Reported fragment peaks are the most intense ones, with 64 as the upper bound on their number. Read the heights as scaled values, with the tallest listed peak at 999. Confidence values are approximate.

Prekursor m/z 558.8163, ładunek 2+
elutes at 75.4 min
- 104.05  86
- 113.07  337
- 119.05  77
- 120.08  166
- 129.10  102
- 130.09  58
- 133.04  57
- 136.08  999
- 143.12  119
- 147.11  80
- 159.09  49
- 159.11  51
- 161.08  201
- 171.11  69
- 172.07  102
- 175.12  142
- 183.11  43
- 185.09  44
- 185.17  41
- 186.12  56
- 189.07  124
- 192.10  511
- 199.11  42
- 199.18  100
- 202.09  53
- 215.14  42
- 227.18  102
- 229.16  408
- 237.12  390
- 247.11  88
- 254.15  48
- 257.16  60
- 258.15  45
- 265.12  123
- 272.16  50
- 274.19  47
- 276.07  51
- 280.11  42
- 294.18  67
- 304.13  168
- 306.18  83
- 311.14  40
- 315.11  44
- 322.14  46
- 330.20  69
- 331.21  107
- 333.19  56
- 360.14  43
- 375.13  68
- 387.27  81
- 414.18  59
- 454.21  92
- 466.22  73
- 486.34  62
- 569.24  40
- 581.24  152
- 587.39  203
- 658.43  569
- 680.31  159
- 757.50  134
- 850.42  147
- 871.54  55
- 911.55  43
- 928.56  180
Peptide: GMGNVATVLVR
Conf.: 99%
Modified residues: none | Calculated monoisotopic mass: 1115.6121 Da | Backbone bonds with an ion: 8 of 10 | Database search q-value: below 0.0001 | Measured neutral mass: 1115.618 Da | Stretches of unproven order: G1-M2, T7-V8
Peak annotations: y6 = 658.43, y5 = 587.39, a2 = 161.08, y9 = 928.56, y1 = 175.12, y7 = 757.50, b2 = 189.07, imm M = 104.05, y3 = 387.27, y2-NH3 = 257.16, y8 = 871.54, VAT internal = 272.16, VAT-H2O internal = 254.15, y2 = 274.19, b4 = 360.14, y9-NH3 = 911.55

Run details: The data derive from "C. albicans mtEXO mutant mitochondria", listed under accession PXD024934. Derived from Candida albicans. The sample: material: isolated mitochondria; extract: FASP trypsin digest. For digestion, trypsin was used. Tandem mass spectra were obtained on LTQ Orbitrap Elite by means of HCD fragmentation.